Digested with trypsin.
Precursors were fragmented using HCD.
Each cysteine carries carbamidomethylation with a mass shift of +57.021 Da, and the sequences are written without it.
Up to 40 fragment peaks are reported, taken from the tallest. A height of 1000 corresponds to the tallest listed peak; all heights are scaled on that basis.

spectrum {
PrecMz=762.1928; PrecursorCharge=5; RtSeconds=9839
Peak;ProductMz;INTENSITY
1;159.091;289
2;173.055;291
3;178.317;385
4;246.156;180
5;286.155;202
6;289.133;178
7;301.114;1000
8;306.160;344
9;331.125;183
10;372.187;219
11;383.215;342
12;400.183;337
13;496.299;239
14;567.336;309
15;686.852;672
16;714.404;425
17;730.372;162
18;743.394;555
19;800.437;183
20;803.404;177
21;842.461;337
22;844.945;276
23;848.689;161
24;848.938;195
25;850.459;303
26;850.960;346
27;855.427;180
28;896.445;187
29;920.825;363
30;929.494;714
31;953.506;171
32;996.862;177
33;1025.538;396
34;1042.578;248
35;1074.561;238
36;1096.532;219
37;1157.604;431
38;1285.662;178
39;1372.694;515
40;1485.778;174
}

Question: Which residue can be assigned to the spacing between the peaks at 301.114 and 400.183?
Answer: The match is valine (V): gap 99.069, residue mass 99.068.

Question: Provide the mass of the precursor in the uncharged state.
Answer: The expression (m/z − 1.00728) × 5 evaluates to 3805.928 Da.

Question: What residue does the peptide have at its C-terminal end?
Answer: Arginine, i.e. R.

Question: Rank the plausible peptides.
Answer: GDQVWFSEVSPRPHDTGLVTLISQDLSQFALHAR
Probability correct: 0.99

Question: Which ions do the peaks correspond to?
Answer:
W immonium: 159.091
b2: 173.055
y2: 246.156
internal VW: 286.155
b3: 301.114
internal SQD: 331.125
a4: 372.187
y3: 383.215
b4: 400.183
y4: 496.299
y5: 567.336
y12++: 686.852
y6: 714.404
y13++: 743.394
y7: 842.461
y15++: 850.459
y15++ M+1: 850.960
y8: 929.494
y26+++: 953.506
y28+++: 1025.538
y9: 1042.578
y29+++: 1074.561
b20-NH3++: 1096.532
y10: 1157.604
y11: 1285.662
y12: 1372.694
y13: 1485.778

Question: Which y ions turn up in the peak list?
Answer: y2, y3, y4, y5, y6, y7, y8, y9, y10, y11, y12, y13, y15, y26, y28 and y29.

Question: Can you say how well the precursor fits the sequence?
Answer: Using the theoretical m/z of 762.1908, one obtains an error of +2.6 ppm.